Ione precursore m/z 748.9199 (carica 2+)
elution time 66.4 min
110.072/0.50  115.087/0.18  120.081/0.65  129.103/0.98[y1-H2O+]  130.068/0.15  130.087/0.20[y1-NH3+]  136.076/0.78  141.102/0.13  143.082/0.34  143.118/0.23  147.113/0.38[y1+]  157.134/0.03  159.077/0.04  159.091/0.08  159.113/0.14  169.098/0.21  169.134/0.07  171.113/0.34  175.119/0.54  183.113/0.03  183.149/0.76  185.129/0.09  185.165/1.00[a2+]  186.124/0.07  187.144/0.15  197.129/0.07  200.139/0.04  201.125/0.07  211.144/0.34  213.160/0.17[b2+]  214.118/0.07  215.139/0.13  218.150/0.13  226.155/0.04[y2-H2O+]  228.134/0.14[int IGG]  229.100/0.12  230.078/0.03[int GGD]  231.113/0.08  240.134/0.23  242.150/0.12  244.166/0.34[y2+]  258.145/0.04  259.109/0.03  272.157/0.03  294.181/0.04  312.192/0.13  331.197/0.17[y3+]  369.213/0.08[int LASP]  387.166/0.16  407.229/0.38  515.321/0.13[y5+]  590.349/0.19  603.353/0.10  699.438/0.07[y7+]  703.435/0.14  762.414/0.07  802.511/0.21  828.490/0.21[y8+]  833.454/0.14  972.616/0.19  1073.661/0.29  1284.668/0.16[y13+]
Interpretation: VIGGDNIEAILASPK
ID confidence: secure, 99%
Other possibilities: none found
Modifications: none; Elemental formula: C66H113N17O22; Precursor error: +0.4 ppm; Matched intensity: 31%; Bond coverage: 7 of 14; Residues the ladder does not order: V1-I2, G3-I7, A9-I10, L11-A12
Likely co-fragmented peptide: AAAPLTGIVLGTTIAK (2+, m/z 748.96): 143.082 is b2+, 214.118 is b3+, 218.150 is y2+, 590.349 is y6+, 703.435 is y7+, 972.616 is y10+, 1073.661 is y11+

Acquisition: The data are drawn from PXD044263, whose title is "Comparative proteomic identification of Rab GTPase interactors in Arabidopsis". The biological source of the sample is Arabidopsis thaliana. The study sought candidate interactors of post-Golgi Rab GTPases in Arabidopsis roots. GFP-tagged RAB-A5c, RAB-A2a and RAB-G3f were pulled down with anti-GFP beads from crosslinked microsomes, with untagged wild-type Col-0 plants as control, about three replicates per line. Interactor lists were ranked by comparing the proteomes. Experimental condition: strain: Col-0; material: roots; treatment: naphthyl acetic acid; dose: 5 µM; time: 3 days after treatment (17 days growth); medium: 0.3x Murashige and Skoog, 1% sucrose, liquid; extract: anti-GFP co-immunoprecipitation of crosslinked microsomes. The protein sample was treated with trypsin for digestion. Spectra from Q Exactive.